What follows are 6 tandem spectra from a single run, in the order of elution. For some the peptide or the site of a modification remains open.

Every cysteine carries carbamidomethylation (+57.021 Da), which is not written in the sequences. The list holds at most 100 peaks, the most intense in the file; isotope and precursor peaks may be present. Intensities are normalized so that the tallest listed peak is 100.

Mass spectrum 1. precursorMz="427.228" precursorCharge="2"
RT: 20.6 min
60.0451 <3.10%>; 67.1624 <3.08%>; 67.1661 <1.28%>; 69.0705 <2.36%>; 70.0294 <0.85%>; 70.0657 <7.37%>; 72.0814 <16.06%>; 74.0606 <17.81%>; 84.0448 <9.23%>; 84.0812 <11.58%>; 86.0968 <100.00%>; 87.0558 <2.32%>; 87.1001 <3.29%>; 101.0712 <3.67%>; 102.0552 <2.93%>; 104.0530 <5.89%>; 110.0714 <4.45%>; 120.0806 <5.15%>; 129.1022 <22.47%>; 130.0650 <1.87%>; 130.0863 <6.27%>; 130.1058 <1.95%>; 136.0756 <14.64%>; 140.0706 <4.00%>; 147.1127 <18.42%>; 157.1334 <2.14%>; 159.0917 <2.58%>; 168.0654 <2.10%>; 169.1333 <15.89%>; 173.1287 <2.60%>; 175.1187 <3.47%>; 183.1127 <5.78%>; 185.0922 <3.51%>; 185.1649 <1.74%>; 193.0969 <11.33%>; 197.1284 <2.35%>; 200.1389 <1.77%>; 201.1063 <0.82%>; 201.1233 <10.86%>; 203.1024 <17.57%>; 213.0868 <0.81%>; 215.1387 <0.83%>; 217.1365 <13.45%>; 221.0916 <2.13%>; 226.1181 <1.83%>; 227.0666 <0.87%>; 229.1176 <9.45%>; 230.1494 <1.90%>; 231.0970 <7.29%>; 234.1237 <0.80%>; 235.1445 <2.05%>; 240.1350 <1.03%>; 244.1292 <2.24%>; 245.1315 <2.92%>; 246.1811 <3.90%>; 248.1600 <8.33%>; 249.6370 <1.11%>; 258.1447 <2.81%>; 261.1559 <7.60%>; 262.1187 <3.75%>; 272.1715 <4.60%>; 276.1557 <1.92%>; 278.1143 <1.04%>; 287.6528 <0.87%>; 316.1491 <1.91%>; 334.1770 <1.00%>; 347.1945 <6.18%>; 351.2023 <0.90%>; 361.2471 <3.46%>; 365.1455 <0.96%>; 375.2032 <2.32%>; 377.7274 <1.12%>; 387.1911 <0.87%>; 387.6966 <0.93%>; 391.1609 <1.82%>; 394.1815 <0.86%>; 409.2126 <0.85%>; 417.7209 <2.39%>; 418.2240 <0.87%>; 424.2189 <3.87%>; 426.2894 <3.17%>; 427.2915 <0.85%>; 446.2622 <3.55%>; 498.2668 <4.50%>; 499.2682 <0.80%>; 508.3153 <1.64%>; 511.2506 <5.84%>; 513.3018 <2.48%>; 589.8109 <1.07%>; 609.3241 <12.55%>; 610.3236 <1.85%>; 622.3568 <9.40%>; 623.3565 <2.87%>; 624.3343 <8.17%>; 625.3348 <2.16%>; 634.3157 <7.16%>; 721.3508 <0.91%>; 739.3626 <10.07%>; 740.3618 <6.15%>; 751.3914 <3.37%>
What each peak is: 86.0968 [immonium L/I]; 129.1022 [y1-H2O]; 147.1127 [y1]; 72.0814 [immonium V]; 136.0756 [immonium Y]; 217.1365 [a2]; 609.3241 [y5]; 84.0812 [immonium K-NH3]; 84.0448 [immonium E-H2O]; 130.0863 [y1-NH3]; 347.1945 [y3]; 104.0530 [immonium M]; 446.2622 [y4]; 87.1001 [immonium L/I iso1]; 102.0552 [immonium E]; 245.1315 [b2]; 258.1447 [y2-H2O]; 130.1058 [y1-H2O iso1]; 276.1557 [y2]; 610.3236 [y5 iso1]; 334.1770 [int(YVA)]; 394.1815 [int(MYV)]
Leading candidate: LMYVAEK (probable)

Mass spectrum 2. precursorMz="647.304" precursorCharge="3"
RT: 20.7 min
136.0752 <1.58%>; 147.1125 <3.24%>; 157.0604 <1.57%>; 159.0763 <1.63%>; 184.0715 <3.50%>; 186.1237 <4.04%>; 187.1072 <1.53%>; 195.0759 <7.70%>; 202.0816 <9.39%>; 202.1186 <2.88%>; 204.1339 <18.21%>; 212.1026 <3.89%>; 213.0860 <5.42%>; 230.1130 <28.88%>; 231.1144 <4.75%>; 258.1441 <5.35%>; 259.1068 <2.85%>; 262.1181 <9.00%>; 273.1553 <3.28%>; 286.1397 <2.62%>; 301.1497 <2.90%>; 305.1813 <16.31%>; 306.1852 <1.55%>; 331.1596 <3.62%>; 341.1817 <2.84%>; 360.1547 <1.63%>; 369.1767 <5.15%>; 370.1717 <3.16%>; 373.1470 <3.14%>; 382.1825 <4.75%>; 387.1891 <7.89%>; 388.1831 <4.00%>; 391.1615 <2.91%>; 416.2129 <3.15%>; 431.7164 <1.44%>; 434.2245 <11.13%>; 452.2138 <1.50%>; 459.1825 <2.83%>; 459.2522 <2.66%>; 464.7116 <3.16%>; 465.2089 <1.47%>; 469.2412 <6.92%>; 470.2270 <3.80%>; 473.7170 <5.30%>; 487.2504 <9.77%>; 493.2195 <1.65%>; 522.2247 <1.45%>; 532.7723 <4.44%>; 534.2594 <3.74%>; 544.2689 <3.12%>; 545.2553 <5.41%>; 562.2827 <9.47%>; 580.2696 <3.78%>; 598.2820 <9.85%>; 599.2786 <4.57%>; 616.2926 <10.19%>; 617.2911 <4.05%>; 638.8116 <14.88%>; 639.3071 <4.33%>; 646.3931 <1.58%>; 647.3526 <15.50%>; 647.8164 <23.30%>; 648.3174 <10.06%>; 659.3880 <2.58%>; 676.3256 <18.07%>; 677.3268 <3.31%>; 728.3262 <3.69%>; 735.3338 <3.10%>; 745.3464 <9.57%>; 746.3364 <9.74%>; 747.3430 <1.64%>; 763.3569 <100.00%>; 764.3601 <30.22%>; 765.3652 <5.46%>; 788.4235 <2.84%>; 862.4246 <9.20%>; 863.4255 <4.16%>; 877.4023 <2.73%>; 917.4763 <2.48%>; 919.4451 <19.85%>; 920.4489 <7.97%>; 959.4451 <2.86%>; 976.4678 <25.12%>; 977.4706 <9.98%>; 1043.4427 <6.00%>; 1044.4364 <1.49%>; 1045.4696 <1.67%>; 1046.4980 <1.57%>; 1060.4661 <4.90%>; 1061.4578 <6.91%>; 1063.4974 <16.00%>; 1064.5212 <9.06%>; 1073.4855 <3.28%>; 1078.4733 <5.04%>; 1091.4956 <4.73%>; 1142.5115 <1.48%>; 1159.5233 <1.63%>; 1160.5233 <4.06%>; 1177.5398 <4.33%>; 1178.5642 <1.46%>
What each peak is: 763.3569 [b7]; 764.3601 [b7 iso1]; 230.1130 [b2]; 976.4678 [y10]; 919.4451 [y9]; 204.1339 [y2]; 676.3256 [y6]; 305.1813 [y3]; 1063.4974 [y11]; 434.2245 [y4]; 616.2926 [b6]; 977.4706 [y10 iso1]; 598.2820 [b6-H2O]; 487.2504 [b5]; 746.3364 [b7-NH3]; 745.3464 [b7-H2O]; 562.2827 [y5]; 202.0816 [int(NS)]; 862.4246 [y8]; 262.1181 [int(FN)]; 920.4489 [y9 iso1]; 387.1891 [int(TGVE)]; 469.2412 [b5-H2O]; 1061.4578 [b11-NH3]; 765.3652 [b7 iso2]; 213.0860 [b2-NH3]; 545.2553 [y5-NH3]; 258.1441 [int(TGV)]; 1078.4733 [b11]; 1060.4661 [b11-H2O]; 231.1144 [b2 iso1]; 382.1825 [y7^2+]; 1177.5398 [b12]; 863.4255 [y8 iso1]; 1160.5233 [b12-NH3]; 617.2911 [b6 iso1]; 186.1237 [y2-H2O]; 388.1831 [b4]; 212.1026 [b2-H2O]; 470.2270 [b5-NH3]; 580.2696 [y12-H2O^2+]; 331.1596 [b3]; 184.0715 [int(NS-H2O)]; 677.3268 [y6 iso1]; 147.1125 [y1]; 370.1717 [b4-H2O]; 416.2129 [y4-H2O]; 373.1470 [int(EFN-H2O)]; 544.2689 [y5-H2O]; 391.1615 [int(EFN)]; 301.1497 [int(VSN)]; 202.1186 [a2]; 959.4451 [y10-NH3]; 459.1825 [int(SNQE)]; 877.4023 [b8]; 459.2522 [a5]; 286.1397 [int(GVE)]; 747.3430 [b7-NH3 iso1]; 159.0763 [int(TG)]; 306.1852 [y3 iso1]; 187.1072 [y2-NH3]; 431.7164 [y8^2+]
Leading candidate: TQTGVEFNSGGVSNQETGK (confident)

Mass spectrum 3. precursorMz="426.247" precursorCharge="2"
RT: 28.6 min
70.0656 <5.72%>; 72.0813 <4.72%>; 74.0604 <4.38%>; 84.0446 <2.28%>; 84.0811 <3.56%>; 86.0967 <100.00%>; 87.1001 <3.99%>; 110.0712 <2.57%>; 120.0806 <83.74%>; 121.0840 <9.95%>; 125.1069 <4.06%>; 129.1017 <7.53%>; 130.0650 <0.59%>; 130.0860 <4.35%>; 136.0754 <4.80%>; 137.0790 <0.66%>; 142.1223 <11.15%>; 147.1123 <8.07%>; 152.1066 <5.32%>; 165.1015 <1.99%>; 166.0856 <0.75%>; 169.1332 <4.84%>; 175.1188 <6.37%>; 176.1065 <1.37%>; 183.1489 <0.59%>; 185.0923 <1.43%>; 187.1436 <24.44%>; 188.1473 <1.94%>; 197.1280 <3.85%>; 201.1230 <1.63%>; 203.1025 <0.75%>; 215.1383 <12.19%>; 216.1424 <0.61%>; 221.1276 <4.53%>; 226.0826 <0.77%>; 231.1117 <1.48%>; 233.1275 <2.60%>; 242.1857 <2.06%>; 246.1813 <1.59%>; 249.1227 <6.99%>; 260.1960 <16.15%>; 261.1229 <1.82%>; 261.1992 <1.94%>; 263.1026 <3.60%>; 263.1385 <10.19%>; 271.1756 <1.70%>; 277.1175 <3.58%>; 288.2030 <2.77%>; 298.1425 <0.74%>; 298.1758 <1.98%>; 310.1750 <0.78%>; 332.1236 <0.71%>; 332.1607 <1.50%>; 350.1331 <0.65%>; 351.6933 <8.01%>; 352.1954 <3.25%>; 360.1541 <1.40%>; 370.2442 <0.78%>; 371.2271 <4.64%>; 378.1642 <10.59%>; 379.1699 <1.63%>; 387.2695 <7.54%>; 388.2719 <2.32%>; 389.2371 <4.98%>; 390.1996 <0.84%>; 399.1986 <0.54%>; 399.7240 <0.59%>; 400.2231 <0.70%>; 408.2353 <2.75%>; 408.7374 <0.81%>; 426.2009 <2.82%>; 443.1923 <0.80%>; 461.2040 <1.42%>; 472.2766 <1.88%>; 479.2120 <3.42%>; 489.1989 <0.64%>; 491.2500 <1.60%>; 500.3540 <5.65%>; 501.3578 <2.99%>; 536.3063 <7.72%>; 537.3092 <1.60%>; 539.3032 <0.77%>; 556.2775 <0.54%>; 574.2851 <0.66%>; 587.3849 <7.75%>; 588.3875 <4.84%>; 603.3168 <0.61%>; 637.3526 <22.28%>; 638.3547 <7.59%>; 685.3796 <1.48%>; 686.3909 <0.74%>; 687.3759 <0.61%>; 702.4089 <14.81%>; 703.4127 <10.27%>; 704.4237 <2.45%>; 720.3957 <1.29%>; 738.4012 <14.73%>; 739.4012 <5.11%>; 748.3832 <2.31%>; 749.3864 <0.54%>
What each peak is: 86.0967 [immonium L/I]; 120.0806 [immonium F]; 187.1436 [a2]; 637.3526 [y5]; 260.1960 [y2]; 738.4012 [y6]; 215.1383 [b2]; 378.1642 [int(TFE)]; 121.0840 [immonium F iso1]; 147.1123 [y1]; 536.3063 [y4]; 638.3547 [y5 iso1]; 129.1017 [y1-H2O]; 249.1227 [int(TF)]; 739.4012 [y6 iso1]; 389.2371 [y3]; 371.2271 [y3-H2O]; 221.1276 [int(TF-CO)]; 74.0604 [immonium T]; 130.0860 [y1-NH3]; 87.1001 [immonium L/I iso1]; 197.1280 [b2-H2O]; 277.1175 [int(FE)]; 84.0811 [immonium K-NH3]; 479.2120 [int(TTFE)]; 84.0446 [immonium E-H2O]; 242.1857 [y2-H2O]; 298.1758 [b3-H2O]; 188.1473 [a2 iso1]; 261.1992 [y2 iso1]; 379.1699 [int(TFE) iso1]; 491.2500 [int(TFEL)]; 537.3092 [y4 iso1]; 231.1117 [int(TF-H2O)]; 185.0923 [int(TT-H2O)]; 360.1541 [int(TFE-H2O)]; 720.3957 [y6-H2O]; 390.1996 [int(FEL)]; 310.1750 [y5-H2O^2+]; 203.1025 [int(TT)]; 574.2851 [b5-H2O]; 216.1424 [b2 iso1]; 687.3759 [b6-H2O]
Leading candidate: LTTFELK (confident)

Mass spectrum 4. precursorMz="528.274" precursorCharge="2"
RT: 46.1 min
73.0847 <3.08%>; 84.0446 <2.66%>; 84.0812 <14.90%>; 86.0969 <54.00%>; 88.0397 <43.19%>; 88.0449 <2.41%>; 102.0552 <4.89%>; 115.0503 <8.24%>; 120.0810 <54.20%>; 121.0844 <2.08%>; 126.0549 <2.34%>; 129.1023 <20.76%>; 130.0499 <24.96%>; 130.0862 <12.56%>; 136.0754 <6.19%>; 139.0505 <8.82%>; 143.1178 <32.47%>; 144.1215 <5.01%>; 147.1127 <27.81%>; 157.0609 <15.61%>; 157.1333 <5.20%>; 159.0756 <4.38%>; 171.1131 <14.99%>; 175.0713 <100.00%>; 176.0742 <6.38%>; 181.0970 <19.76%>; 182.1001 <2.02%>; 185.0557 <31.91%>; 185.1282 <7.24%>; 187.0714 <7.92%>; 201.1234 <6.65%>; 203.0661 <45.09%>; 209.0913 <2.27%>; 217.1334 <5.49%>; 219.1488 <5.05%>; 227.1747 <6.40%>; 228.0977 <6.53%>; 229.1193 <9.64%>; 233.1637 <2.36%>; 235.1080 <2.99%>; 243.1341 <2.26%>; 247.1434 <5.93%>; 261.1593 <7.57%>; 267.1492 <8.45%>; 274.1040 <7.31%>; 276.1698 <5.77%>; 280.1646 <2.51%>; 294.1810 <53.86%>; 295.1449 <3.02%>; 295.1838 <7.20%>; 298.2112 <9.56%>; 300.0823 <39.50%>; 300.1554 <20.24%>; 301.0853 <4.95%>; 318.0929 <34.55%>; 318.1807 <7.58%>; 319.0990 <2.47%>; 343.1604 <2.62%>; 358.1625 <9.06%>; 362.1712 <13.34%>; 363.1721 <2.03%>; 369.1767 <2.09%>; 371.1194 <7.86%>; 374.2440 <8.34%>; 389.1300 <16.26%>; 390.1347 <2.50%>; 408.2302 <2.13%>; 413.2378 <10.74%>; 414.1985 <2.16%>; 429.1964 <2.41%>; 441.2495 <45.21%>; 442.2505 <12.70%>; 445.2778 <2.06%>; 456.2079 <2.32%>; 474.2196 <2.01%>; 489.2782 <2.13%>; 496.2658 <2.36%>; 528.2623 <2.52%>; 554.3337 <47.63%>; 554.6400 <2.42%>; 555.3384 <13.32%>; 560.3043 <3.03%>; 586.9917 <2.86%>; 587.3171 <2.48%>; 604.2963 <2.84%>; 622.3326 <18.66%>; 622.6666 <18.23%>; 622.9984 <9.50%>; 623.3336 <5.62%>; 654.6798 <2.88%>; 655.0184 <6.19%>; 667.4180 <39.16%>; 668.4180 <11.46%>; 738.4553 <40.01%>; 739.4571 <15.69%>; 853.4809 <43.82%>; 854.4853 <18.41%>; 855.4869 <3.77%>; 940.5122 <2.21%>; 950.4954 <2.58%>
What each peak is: 175.0713 [a2]; 120.0810 [immonium F]; 86.0969 [immonium L/I]; 294.1810 [y2]; 554.3337 [y4]; 441.2495 [y3]; 203.0661 [b2]; 853.4809 [y7]; 88.0397 [a1]; 738.4553 [y6]; 300.0823 [b3-H2O]; 667.4180 [y5]; 318.0929 [b3]; 185.0557 [b2-H2O]; 147.1127 [y1]; 129.1023 [y1-H2O]; 300.1554 [int(DAL)]; 854.4853 [y7 iso1]; 389.1300 [b4]; 739.4571 [y6 iso1]; 84.0812 [immonium K-NH3]; 555.3384 [y4 iso1]; 442.2505 [y3 iso1]; 130.0862 [y1-NH3]; 668.4180 [y5 iso1]; 413.2378 [int(DALL)]; 298.2112 [int(ALL)]; 267.1492 [int(FF-CO)]; 374.2440 [int(LLF)]; 187.0714 [int(DA)]; 371.1194 [b4-H2O]; 261.1593 [int(LF)]; 274.1040 [int(SDA)]; 185.1282 [int(AL)]; 295.1838 [y2 iso1]; 227.1747 [int(LL)]; 176.0742 [a2 iso1]; 276.1698 [y2-H2O]; 157.1333 [int(AL-CO)]; 301.0853 [b3-H2O iso1]; 159.0756 [int(DA-CO)]; 855.4869 [y7 iso2]; 295.1449 [int(FF)]; 390.1347 [b4 iso1]; 319.0990 [b3 iso1]; 233.1637 [int(LF-CO)]; 940.5122 [y8]; 408.2302 [int(LFF)]; 121.0844 [immonium F iso1]; 445.2778 [int(ALLF)]
Leading candidate: DSDALLFFK (confident)

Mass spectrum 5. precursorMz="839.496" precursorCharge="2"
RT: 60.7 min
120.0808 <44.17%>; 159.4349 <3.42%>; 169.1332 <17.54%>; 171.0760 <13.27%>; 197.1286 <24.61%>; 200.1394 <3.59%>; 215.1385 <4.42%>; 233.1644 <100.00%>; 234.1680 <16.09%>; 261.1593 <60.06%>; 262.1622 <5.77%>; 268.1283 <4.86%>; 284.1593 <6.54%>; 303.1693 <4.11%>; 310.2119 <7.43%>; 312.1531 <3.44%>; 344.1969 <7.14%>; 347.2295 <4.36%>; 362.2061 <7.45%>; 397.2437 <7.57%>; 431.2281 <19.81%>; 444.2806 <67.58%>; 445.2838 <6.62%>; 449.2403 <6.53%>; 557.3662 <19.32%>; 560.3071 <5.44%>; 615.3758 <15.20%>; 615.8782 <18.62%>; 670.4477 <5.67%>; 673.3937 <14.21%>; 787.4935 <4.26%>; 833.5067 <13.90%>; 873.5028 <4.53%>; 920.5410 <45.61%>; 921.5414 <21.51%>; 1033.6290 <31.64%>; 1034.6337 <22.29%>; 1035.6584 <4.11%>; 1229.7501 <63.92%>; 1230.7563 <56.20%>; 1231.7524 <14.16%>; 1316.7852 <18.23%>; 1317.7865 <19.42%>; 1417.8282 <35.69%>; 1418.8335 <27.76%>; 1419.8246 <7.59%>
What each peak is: 233.1644 [a2]; 444.2806 [y4]; 1229.7501 [y11]; 261.1593 [b2]; 1230.7563 [y11 iso1]; 920.5410 [y8]; 120.0808 [immonium F]; 1417.8282 [y13]; 1033.6290 [y9]; 1418.8335 [y13 iso1]; 197.1286 [int(PV)]; 1034.6337 [y9 iso1]; 921.5414 [y8 iso1]; 431.2281 [b4-H2O]; 1317.7865 [y12 iso1]; 557.3662 [y5]; 615.8782 [y11^2+ iso1]; 1316.7852 [y12]; 169.1332 [int(PV-CO)]; 234.1680 [a2 iso1]; 615.3758 [y11^2+]; 673.3937 [int(PVISYI)]; 1231.7524 [y11 iso2]; 833.5067 [y7]; 1419.8246 [y13 iso2]; 397.2437 [int(SPVI)]; 362.2061 [b3]; 310.2119 [int(PVI)]; 344.1969 [b3-H2O]; 445.2838 [y4 iso1]; 284.1593 [int(SPV)]; 449.2403 [b4]; 262.1622 [b2 iso1]; 670.4477 [y6]; 560.3071 [int(PVISY)]; 215.1385 [int(IT)]; 347.2295 [y3]
Leading candidate: FITSPVISYILPSLK (confident)

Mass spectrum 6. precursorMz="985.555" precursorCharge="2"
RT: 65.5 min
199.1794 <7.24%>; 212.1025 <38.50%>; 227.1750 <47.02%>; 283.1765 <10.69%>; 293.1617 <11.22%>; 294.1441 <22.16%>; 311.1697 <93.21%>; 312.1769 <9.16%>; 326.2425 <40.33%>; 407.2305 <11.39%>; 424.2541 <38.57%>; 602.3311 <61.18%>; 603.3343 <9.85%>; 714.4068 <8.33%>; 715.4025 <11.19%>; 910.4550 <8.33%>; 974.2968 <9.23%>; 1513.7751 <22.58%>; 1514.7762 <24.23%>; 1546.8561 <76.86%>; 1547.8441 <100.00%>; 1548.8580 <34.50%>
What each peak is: 311.1697 [b3]; 1546.8561 [y13]; 227.1750 [int(IL)]; 424.2541 [b4]; 212.1025 [b2]; 294.1441 [b3-NH3]; 407.2305 [b4-NH3]; 293.1617 [b3-H2O]; 283.1765 [a3]; 199.1794 [int(IL-CO)]
Leading candidate: NPVLPILEFNPVDLYVK (possible)

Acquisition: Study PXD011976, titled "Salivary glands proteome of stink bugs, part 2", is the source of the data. The sample is from Nezara viridula. Experimental condition: material: salivary glands; sex and stage: mature female; extract: soluble protein extract, trypsin digest. The digestion used trypsin. Note that the instrument was Q Exactive Plus.